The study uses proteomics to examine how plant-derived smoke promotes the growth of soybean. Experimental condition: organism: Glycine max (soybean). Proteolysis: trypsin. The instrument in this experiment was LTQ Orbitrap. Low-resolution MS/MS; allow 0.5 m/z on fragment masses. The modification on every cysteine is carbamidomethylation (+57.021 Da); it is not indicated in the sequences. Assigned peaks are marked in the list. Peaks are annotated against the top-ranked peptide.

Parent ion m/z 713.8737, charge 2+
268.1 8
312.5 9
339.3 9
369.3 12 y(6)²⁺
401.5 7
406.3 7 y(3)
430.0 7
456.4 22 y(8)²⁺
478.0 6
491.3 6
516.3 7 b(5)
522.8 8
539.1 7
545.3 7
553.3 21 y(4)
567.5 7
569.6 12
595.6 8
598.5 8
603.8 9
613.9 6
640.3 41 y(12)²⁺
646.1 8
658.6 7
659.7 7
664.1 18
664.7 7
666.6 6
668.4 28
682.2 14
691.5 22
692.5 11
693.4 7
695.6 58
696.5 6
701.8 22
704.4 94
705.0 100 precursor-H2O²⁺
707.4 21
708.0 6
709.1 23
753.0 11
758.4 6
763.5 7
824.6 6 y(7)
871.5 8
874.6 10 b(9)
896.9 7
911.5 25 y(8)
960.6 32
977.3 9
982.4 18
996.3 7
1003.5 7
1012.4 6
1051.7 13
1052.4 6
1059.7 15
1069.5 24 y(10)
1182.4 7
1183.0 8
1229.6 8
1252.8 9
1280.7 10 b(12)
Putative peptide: FPLSASSALFMQK (confidence 0.99)
Modified residues: none
Theoretical neutral mass: 1425.7326 Da
Precursor error: +0.2 ppm
Backbone bonds with an ion: 8 of 12
Measured neutral mass: 1425.733 Da
Order taken from the database: P2-L3, S4-A5, A8-L9, M11-Q12